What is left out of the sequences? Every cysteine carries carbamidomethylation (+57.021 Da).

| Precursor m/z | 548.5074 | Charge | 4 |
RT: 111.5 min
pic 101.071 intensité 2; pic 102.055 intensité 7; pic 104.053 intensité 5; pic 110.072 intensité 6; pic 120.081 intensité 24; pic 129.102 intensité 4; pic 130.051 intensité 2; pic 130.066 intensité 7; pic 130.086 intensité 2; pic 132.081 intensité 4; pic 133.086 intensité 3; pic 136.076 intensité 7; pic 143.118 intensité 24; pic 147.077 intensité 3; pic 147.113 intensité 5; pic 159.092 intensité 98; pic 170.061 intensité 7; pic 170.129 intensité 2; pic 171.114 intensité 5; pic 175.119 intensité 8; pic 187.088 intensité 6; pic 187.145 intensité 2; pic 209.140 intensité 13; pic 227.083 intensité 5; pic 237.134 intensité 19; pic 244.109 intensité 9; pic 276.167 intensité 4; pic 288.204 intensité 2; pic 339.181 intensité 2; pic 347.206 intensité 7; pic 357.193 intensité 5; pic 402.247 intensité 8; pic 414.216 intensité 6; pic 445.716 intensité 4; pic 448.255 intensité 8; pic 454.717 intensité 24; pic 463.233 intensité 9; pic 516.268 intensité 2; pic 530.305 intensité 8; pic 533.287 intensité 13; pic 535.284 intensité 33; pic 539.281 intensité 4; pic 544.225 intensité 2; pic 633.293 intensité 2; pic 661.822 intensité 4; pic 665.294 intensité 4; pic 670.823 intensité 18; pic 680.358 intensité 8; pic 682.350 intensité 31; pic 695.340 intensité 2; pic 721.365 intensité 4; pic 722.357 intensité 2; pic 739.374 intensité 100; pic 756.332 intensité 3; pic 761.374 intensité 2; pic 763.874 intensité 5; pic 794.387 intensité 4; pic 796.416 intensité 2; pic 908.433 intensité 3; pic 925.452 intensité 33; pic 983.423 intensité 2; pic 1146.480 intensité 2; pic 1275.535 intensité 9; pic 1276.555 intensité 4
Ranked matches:
1. HVPDSEWPRDYEFMNIR | 0.99
Mods: none
Formula: C98H139N27O29S
Calculated mass: 2189.9953 Da
Error: +2.4 ppm
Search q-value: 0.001
Protein's organism: Saccharomyces cerevisiae
Precursor neutral mass: 2190.000 Da
Peak labels:
- 102.055: immonium E
- 104.053: immonium M
- 110.072: immonium H
- 120.081: immonium F
- 136.076: immonium Y
- 159.092: immonium W
- 175.119: y1
- 209.140: a2
- 237.134: b2
- 288.204: y2
- 402.247: y3
- 516.268: y4-NH3
- 533.287: y4
- 661.822: y10-H2O++
- 665.294: b6
- 670.823: y10++
- 680.358: y5
- 756.332: b12++
- 763.874: y11++

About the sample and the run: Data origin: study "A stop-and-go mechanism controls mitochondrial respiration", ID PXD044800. Origin (species): Saccharomyces cerevisiae. Conditions of this sample: material: mitochondria. Digestion: trypsin. Spectrometer: Orbitrap Exploris 480.